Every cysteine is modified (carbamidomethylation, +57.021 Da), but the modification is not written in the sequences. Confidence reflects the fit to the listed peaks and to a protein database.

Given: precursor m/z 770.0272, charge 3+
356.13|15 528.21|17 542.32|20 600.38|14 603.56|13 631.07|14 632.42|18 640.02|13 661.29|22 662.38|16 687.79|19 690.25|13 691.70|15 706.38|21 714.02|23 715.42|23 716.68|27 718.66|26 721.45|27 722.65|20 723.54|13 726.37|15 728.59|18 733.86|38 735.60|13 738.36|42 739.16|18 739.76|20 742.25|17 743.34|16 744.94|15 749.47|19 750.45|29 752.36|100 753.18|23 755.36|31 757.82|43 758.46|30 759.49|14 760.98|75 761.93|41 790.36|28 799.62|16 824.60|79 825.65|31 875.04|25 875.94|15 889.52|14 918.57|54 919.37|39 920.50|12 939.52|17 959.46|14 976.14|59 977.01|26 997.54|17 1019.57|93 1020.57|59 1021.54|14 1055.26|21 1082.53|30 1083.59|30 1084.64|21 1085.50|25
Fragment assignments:
718.66,y14++
824.60,y16++ +PD
918.57,y18++ +ST
976.14,y19++ +D
1019.57,y20++ +S
1055.26,y21++ +A
661.29,b8
758.46,b9 +P
757.82,b17++
542.32,b7-H2O
759.49,b9 iso1
Candidate: AGAASDSTPDAGIGDNLHDGPEIK 0.90
Modifications: none | Calculated mass: 2307.0615 Da | Precursor mass error: -0.7 ppm | Explained intensity: 26% | Bonds covered: 8 of 23 | Source protein: Ahnak protein (Ahnak, Q8R2L7) | Residues: 138-161 | Observed mass: 2307.060 Da | Residues whose order the peaks leave open: A1-A3, S7-T8, A11-L17, H18-K24

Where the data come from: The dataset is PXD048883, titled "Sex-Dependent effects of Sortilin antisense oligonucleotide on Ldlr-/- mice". The biological source of the sample is Mus musculus. Experimental condition: material: aortic arch; genotype: Ldlr knockout; medium: high-fat diet; time: 15 weeks of treatment; treatment: control antisense oligonucleotide (ASO-CT). Protease for the digest: trypsin. Instrument: Orbitrap Fusion Lumos, CID. The fragment scans are low resolution (about ±0.5 m/z).